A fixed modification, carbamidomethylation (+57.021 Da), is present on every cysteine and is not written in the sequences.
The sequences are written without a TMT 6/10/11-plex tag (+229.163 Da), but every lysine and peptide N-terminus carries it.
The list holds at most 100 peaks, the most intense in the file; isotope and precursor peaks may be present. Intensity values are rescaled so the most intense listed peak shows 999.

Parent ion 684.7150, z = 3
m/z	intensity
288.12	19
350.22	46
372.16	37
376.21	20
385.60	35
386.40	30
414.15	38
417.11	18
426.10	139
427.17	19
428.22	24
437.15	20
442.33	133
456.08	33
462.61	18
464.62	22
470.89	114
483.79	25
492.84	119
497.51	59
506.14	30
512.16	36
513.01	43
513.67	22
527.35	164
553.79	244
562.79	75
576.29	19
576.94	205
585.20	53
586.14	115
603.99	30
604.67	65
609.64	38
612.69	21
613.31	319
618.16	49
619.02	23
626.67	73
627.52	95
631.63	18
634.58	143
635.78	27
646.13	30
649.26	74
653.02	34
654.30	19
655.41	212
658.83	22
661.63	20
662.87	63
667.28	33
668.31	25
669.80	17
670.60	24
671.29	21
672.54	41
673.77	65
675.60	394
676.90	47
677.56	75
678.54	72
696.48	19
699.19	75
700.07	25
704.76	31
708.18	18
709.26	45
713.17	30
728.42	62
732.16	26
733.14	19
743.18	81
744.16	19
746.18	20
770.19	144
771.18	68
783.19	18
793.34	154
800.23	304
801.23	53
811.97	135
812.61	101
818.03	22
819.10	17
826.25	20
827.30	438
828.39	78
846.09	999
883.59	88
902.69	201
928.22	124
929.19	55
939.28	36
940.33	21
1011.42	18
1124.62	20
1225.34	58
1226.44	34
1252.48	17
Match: NEILQPSLQGPQTELR (99%)
PTMs: only the fixed ones
Chemical formula: C86[13C]4H151N24[15N]O29
Explained intensity: 30%
Source protein: Kelch-like protein 22 (Klhl22, Q99JN2)
Organism: Mus musculus
Interpreted peaks:
- b5, 827.30
- y11(2+), 613.31
- y7, 800.23
- b8-18(2+), 553.79
- b10(2+), 655.41
- y8, 928.22
- b3, 586.14
- y6, 743.18
- b5 isotope, 828.39
- b8(2+), 562.79
- b4, 699.19
- b9(2+), 626.67
- y8 isotope, 929.19
- y7 isotope, 801.23
- b4 isotope, 700.07
- y8(2+), 464.62
- y6 isotope, 744.16
- b7, 1011.42

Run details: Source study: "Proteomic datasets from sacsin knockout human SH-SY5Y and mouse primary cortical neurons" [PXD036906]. Derived from Mus musculus. Cleavage enzyme: trypsin. Tandem mass spectra were obtained by CID. Low-resolution MS/MS; allow 0.5 m/z on fragment masses.